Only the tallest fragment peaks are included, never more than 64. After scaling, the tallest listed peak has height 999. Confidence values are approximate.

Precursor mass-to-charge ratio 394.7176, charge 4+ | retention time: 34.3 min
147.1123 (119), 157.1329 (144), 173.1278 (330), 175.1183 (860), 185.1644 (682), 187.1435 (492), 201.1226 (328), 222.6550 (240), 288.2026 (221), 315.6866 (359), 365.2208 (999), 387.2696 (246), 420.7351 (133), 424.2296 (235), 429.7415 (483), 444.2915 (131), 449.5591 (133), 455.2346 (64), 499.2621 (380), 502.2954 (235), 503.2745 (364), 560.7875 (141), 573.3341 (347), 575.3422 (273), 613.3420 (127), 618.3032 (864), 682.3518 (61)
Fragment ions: y1 +R = 175.1183; y3++ +LR = 222.6550; y5++ +GE = 315.6866; y6++ +V = 365.2208; y7++ +E = 429.7415; y8++ +F = 503.2745; y9++ +D = 560.7875; y10++ +D = 618.3032; y11++ +K = 682.3518; y11+++ = 455.2346; y5-NH3 = 613.3420; y7-H2O++ = 420.7351; a2 = 185.1644
Possible identities: {"LVKDDFEVGELRR": 0.99}
Mods: none
Calculated mass: 1574.8417 Da
Intensity explained: 60%
Cleavages seen: 9 of 12
Observed mass: 1574.841 Da
Order taken from the database: L1-V2, G9-E10, L11-R12

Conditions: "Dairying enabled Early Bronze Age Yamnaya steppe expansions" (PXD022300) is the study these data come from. Conditions of this sample: organism: Homo sapiens; material: dental calculus (ancient). The digestion used trypsin. Instrument: Q Exactive HF.